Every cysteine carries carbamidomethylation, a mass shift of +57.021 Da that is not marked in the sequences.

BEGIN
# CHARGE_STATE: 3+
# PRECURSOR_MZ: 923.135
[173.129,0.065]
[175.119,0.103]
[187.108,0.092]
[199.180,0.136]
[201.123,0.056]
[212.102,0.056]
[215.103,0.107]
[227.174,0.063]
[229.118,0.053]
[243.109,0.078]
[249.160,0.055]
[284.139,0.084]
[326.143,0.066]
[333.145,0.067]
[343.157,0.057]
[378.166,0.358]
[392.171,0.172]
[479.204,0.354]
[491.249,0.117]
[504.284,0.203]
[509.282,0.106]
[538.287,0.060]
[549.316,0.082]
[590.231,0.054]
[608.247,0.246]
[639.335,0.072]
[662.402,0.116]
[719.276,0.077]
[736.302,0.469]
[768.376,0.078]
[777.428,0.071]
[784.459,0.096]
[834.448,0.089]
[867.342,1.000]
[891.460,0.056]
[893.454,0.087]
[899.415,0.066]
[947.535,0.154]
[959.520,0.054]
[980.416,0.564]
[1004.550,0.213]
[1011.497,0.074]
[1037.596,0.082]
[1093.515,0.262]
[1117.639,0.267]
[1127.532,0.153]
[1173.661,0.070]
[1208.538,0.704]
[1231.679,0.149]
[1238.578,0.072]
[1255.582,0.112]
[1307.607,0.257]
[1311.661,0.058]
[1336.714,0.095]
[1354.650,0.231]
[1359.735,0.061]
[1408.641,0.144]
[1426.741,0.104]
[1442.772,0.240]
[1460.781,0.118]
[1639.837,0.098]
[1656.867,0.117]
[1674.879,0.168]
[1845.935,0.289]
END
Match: LIGQHLN[Deamidated]GLGLNQTVDLLMQESGCR (confidence 99%)
Molecular formula: C116H195N35O39S2
Theoretical neutral mass: 2766.3793 Da
Cleavages seen: 20 of 24
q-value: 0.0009
Precursor neutral mass: 2766.383 Da
Annotated peaks:
  867.342 y7
  1208.538 y10
  980.416 y8
  736.302 y6
  479.204 y4
  1117.639 b11
  1093.515 y9
  1307.607 y11
  608.247 y5
  1442.772 b14-H2O
  1004.550 b10
  392.171 y3
  1674.879 b16
  947.535 b9
  1231.679 b12
  1408.641 y12
  199.180 a2
  1460.781 b14
  1656.867 b16-H2O
  662.402 b6
  215.103 internal VD
  175.119 y1
  187.108 internal VD-CO
  834.448 b8
  549.316 b5
  243.109 internal NQ
  719.276 y6-NH3
  777.428 b7
  173.129 internal TV-CO
  227.174 b2
  1359.735 b13
  201.123 internal TV
  590.231 y5-H2O
  229.118 internal LN[Deamidated]

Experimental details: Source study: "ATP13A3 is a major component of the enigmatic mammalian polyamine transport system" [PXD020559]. organism=Cricetulus griseus. Experimental condition: strain: CHO cells; material: cells; extract: membrane fraction. The digesting enzyme was trypsin. Tandem mass spectra were obtained on Q Exactive HF. Note that fragments of known charge are reported as if singly charged.